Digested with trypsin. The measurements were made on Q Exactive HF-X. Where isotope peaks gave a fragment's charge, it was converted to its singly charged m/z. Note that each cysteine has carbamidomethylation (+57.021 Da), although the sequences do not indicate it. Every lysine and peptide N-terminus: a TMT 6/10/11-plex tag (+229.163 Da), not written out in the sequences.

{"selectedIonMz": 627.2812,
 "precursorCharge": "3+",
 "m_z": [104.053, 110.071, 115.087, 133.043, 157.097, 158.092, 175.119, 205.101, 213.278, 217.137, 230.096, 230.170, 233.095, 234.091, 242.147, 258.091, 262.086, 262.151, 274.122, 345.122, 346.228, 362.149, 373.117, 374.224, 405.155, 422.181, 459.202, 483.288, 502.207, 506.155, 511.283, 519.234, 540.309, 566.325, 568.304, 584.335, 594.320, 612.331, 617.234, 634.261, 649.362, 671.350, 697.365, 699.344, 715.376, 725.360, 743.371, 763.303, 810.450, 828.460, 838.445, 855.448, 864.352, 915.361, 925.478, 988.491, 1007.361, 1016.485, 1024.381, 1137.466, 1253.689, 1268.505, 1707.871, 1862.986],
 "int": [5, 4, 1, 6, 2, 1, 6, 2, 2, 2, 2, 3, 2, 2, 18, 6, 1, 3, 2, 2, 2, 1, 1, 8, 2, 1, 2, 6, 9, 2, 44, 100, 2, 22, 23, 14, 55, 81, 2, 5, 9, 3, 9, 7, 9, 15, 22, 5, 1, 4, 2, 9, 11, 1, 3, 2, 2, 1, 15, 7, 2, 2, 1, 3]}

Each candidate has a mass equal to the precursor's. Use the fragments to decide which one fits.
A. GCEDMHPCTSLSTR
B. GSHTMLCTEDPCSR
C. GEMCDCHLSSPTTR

GSHTMLCTEDPCSR, labeled B. Matched b and y ions stand at 1 for A, 15 for B and 1 for C.

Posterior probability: 99%
Assignments: y1 at 175.119 | y2 at 262.151 | y3 at 422.181 | y4 at 519.234 | y5 at 634.261 | y6 at 763.303 | y7 at 864.352 | y8 at 1024.381 | y9 at 1137.466 | y10 at 1268.505 | b2 at 374.224 | b3 at 511.283 | b4 at 612.331 | b5 at 743.371 | b7 at 1016.485 | y1-NH3 at 158.092 | y3-NH3 at 405.155 | y4-NH3 at 502.207 | y5-NH3 at 617.234 | y8-NH3 at 1007.361 | b4-H2O at 594.320 | b5-H2O at 725.360 | b6-H2O at 838.445 | a2 at 346.228 | a3 at 483.288 | a4 at 584.335 | a5 at 715.376 | a7 at 988.491 | int(TM-CO) at 205.101 | int(PC-CO) at 230.096 | int(TM) at 233.095 | int(CT-CO) at 234.091 | int(PC) at 258.091 | int(CT) at 262.086 | int(LC) at 274.122 | int(PCS) at 345.122 | int(DPC) at 373.117 | int(CTED) at 506.155 | imm M at 104.053 | imm H at 110.071 | imm C(cam) at 133.043 | intact tag at 230.170